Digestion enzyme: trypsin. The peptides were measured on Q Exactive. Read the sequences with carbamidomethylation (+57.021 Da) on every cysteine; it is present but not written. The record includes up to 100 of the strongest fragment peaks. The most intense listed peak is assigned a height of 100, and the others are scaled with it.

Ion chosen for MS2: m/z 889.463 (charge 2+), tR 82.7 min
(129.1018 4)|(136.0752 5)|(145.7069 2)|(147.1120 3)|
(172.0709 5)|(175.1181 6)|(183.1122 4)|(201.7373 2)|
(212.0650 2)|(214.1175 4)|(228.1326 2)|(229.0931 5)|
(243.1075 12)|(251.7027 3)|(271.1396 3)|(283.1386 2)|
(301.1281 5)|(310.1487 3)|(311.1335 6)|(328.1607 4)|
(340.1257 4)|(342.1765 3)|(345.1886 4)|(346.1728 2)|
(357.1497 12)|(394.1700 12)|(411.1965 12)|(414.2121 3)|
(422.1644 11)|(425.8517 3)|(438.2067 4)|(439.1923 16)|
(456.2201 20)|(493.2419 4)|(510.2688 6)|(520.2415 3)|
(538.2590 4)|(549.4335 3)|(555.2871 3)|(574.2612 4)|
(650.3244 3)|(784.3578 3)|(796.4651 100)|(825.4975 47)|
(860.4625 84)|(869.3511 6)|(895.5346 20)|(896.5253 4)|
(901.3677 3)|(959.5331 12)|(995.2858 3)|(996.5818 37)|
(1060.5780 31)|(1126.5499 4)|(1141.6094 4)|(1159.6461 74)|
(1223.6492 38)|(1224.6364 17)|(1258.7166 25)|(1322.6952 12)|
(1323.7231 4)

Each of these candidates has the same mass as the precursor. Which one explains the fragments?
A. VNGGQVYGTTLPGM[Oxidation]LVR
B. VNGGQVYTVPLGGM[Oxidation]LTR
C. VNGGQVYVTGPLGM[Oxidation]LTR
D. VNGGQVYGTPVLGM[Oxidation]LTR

Best fit: B

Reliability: high
Fragment ions: {"175.1181": "y1+", "650.3244": "y6+", "860.4625": "y8+", "959.5331": "y9+", "1060.5780": "y10+", "1223.6492": "y11+", "1322.6952": "y12+", "214.1175": "b2+", "271.1396": "b3+", "328.1607": "b4+", "456.2201": "b5+", "555.2871": "b6+", "796.4651": "y8-CH4SO+", "895.5346": "y9-CH4SO+", "996.5818": "y10-CH4SO+", "1159.6461": "y11-CH4SO+", "1258.7166": "y12-CH4SO+", "310.1487": "b4-H2O+", "311.1335": "b4-NH3+", "438.2067": "b5-H2O+", "439.1923": "b5-NH3+", "538.2590": "b6-NH3+", "1224.6364": "b13-H2O+", "228.1326": "int(LGG)", "229.0931": "int(NGG)", "243.1075": "int(GGQ)", "342.1765": "int(GGQV)", "357.1497": "int(NGGQ)", "136.0752": "imm Y"}